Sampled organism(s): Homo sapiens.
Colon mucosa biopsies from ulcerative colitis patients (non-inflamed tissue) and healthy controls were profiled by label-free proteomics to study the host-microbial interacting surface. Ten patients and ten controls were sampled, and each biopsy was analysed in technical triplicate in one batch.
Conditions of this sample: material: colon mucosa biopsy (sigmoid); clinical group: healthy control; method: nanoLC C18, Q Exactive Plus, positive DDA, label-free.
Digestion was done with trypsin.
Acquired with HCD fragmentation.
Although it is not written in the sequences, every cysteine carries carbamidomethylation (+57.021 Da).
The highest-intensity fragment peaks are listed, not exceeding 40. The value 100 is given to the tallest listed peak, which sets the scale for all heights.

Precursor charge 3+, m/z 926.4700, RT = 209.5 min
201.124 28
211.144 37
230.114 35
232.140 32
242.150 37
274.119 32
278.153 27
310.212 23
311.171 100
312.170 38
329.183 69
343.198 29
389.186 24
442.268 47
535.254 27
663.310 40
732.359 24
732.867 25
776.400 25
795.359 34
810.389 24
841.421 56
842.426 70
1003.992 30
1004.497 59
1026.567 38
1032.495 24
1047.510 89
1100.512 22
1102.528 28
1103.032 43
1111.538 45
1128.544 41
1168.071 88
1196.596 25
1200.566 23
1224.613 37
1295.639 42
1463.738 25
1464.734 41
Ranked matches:
* VTQILQSPAFREDLECLIQEQMK at M+1 (prob. 90%)
Theoretical neutral mass: 2775.3935 Da
Cleavages seen: 10 of 22
Protein: Gamma-adducin (ADD3, Q9UEY8)
Position in protein: 58-80
Protein's organism: Homo sapiens
Precursor neutral mass: 2776.388 Da (M+1 peak)
Stretches of unproven order: V1-T2, P8-L17, E20-Q21, M22-K23
Labelled peaks: 201.124 -> b2; 230.114 -> internal TQ; 242.150 -> internal QI; 278.153 -> y2; 311.171 -> b3-H2O; 329.183 -> b3; 343.198 -> internal TQI; 389.186 -> y3-NH3; 442.268 -> b4; 535.254 -> y4; 663.310 -> y5; 776.400 -> y6; 1003.992 -> y16^2+; 1004.497 -> y16^2+ isotope; 1032.495 -> y8-NH3; 1047.510 -> y17^2+; 1102.528 -> y18-H2O^2+; 1103.032 -> y18-NH3^2+; 1111.538 -> y18^2+; 1168.071 -> y19^2+; 1224.613 -> y20^2+